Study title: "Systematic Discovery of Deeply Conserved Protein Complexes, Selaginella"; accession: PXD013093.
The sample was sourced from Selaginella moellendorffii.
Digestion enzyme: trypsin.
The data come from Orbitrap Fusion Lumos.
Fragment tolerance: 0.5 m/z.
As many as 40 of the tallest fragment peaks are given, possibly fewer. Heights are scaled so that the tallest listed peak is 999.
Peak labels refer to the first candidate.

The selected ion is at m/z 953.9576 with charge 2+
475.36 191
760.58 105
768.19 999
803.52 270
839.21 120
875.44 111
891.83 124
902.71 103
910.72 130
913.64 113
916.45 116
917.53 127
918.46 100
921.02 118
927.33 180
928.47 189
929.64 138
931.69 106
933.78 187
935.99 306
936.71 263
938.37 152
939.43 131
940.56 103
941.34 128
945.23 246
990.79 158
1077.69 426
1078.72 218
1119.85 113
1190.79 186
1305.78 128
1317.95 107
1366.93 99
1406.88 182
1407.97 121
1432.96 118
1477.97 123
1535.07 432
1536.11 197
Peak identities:
* 475.36 = y4
* 768.19 = y14++
* 803.52 = y15++
* 839.21 = y16++
* 902.71 = y8
* 945.23 = parent-H2O++
* 1535.07 = y14
* 1536.11 = y14 isotope
Rank 1: ETAAPASDDFSQLVAQEK, probability 0.90
Mods: none
Formula: C81H127N21O32
Theoretical neutral mass: 1905.8956 Da
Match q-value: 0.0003
Protein match: Uncharacterized protein (SELMODRAFT_446268, D8SPZ7)
Precursor neutral mass: 1905.901 Da
Order not fixed by the main ion series: E1-T2, P5-F10, S11-V14, A15-K18